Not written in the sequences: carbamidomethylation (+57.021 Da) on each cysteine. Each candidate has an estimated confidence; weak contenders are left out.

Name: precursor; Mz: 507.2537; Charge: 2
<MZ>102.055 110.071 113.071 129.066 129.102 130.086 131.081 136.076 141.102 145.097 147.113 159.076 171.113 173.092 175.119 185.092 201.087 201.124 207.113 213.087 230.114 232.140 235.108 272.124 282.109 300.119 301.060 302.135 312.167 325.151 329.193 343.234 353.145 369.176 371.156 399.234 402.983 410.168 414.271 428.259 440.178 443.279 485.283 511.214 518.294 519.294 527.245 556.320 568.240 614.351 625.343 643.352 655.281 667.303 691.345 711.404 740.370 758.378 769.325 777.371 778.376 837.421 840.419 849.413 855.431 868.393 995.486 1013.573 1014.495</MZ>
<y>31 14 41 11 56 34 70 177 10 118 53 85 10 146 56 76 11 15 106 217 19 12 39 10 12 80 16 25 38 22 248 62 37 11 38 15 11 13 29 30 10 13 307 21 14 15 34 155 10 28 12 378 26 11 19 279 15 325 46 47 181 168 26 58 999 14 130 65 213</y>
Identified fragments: 175.119 [y1]; 232.140 [y2]; 329.193 [y3]; 556.320 [y5]; 643.352 [y6]; 758.378 [y7]; 855.431 [y8]; 159.076 [b2]; 371.156 [b4]; 312.167 [y3-NH3]; 625.343 [y6-H2O]; 740.370 [y7-H2O]; 837.421 [y8-H2O]; 353.145 [b4-H2O]; 440.178 [b5-H2O]; 667.303 [b7-H2O]; 131.081 [a2]; 185.092 [PD-CO internal]; 201.124 [SL internal]; 213.087 [PD internal]; 282.109 [PDS-H2O internal]; 300.119 [PDS internal]; 527.245 [PDSLN internal]
Best match: GTPDSLNPGR [moderate]

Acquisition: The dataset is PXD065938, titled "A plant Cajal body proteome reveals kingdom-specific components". Sample from Nicotiana benthamiana. The sample: material: leaf nuclear fractions and isolated Cajal bodies; extract: fluorescence-activated sorted nuclei and particles, crosslink reversed; method: label-free, Orbitrap Exploris 480, top20 HCD; pooled peak list. Cleavage enzyme: trypsin. Note that fragments of known charge are reported as if singly charged.